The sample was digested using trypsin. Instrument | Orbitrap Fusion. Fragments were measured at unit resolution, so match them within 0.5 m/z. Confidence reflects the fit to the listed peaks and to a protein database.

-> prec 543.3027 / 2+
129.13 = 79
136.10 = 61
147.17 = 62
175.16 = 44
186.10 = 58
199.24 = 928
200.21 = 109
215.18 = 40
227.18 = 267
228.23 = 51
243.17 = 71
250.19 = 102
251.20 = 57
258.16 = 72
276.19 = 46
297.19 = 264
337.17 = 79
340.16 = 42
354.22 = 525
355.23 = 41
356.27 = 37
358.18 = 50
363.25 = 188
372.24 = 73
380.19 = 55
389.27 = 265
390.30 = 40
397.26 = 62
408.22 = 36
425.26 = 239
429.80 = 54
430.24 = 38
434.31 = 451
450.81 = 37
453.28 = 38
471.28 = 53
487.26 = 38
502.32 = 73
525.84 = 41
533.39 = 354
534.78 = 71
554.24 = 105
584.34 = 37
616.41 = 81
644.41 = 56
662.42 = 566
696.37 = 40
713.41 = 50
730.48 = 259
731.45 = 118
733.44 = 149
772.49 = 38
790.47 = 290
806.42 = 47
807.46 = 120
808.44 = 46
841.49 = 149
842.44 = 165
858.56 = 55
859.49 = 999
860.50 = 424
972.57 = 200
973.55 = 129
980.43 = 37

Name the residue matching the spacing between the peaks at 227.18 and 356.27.
The spacing comes out at 129.09. That corresponds to glutamate (E), residue mass 129.04.

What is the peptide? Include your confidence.
IIENNINQK
Conf.: secure, 99%
Close rivals: none found

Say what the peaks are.
859.49 → y_7
199.24 → a_2
860.50 → y_7 isotope
227.18 → b_2
389.27 → y_3
730.48 → y_6
972.57 → y_8
842.44 → y_7-NH3
841.49 → y_7-H2O
973.55 → y_8 isotope
731.45 → y_6 isotope
616.41 → y_5
129.13 → y_1-H2O
372.24 → y_3-NH3
502.32 → y_4
258.16 → y_2-NH3
147.17 → y_1
713.41 → y_6-NH3
390.30 → y_3 isotope
453.28 → b_4-NH3
430.24 → y_7++
584.34 → b_5
356.27 → b_3

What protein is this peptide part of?
NAD-dependent epimerase/dehydratase (Nmar_0121, A9A160), residues 241 to 249.